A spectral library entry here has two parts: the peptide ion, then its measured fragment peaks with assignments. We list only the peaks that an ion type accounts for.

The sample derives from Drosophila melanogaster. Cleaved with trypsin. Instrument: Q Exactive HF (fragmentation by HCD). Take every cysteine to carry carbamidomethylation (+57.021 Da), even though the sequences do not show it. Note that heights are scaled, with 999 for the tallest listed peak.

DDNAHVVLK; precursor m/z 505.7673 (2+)
> 72.082	999 "imm V"
> 84.081	387 "imm K-NH3"
> 86.097	476 "imm L/I"
> 87.056	147 "imm N"
> 88.040	201 "a1"
> 110.072	273 "imm H"
> 129.103	510 "y1-H2O"
> 130.087	383 "y1-NH3"
> 147.113	563 "y1"
> 203.067	141 "a2"
> 231.062	160 "b2"
> 260.197	202 "y2"
> 345.105	44 "b3"
> 359.263	64 "y3"
> 458.337	67 "y4"
> 553.202	176 "b5"
> 595.395	65 "y5"
> 652.272	167 "b6"
> 751.340	124 "b7"
Chance of being right: 99%

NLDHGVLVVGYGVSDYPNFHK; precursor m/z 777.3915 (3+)
> 193.098	189 "int GY-CO"
> 200.139	51 "a2"
> 212.104	88 "int PN"
> 221.093	139 "int GY"
> 228.134	81 "b2"
> 266.160	158 "y2-H2O"
> 278.114	206 "int GYG"
> 284.172	271 "y2"
> 377.185	57 "int VGYG"
> 424.736	56 "b8^2"
> 431.240	64 "y3"
> 496.229	82 "int PNFH"
> 537.244	85 "b5"
> 608.312	69 "a6"
> 612.823	81 "b12^2"
> 636.309	565 "b6"
> 642.336	779 "y5"
> 749.395	782 "b7"
> 805.402	642 "y6"
> 820.473	55 "a8"
> 848.465	999 "b8"
> 920.425	265 "y7"
> 947.537	293 "b9"
> 989.454	81 "y8-H2O"
> 990.450	87 "y8-H2O+i"
> 1004.554	610 "b10"
> 1007.461	910 "y8"
> 1106.518	139 "y9"
> 1163.535	448 "y10"
> 1167.614	143 "b11"
> 1224.643	484 "b12"
> 1326.626	58 "y11"
> 1383.637	155 "y12"
> 1384.631	208 "y12+i"
Chance of being right: 99%

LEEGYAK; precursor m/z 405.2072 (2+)
> 84.045	12 "imm E-H2O"
> 84.081	117 "imm K-NH3"
> 86.097	999 "imm L/I"
> 101.108	13 "imm K"
> 102.055	60 "imm E"
> 129.102	226 "y1-H2O"
> 130.087	160 "y1-NH3"
> 136.076	148 "imm Y"
> 147.113	373 "y1"
> 200.140	13 "y2-H2O"
> 201.123	14 "y2-NH3"
> 215.139	350 "a2"
> 218.150	156 "y2"
> 243.134	105 "b2"
> 316.115	14 "int EEG"
> 332.125	38 "int EGY-H2O"
> 350.133	55 "int EGY"
> 381.212	30 "y3"
> 438.233	104 "y4"
> 549.268	38 "y5-H2O"
> 567.278	142 "y5"
> 678.316	11 "y6-H2O"
> 696.318	41 "y6"
Chance of being right: 99%